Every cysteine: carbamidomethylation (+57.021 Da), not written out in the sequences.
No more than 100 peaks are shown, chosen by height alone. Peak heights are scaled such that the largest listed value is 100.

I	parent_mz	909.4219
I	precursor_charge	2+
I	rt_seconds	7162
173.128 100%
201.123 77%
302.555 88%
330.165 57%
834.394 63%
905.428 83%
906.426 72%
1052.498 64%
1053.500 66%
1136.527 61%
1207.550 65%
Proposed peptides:
1. SLEAFAM[+15.9949]FASDLDAASR (90%)
Calculated monoisotopic mass: 1816.8302 Da; Precursor mass error: -0.5 ppm; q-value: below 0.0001; Observed mass: 1816.829 Da
Peaks accounted for:
| m/z | ion |
|---|---|
| 173.128 | a2 |
| 201.123 | b2 |
| 330.165 | b3 |
| 834.394 | y8 |
| 905.428 | y9 |
| 906.426 | y9 isotope |
| 1052.498 | y10 |
| 1053.500 | y10 isotope |

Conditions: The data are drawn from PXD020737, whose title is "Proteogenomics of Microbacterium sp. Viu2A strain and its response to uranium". Species sampled: Microbacterium sp. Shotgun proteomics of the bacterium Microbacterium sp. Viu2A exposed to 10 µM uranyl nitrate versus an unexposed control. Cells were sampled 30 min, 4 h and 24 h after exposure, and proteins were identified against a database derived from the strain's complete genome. Sample details: strain: Viu2A. The digesting enzyme was trypsin. The peptides were measured on Q Exactive HF.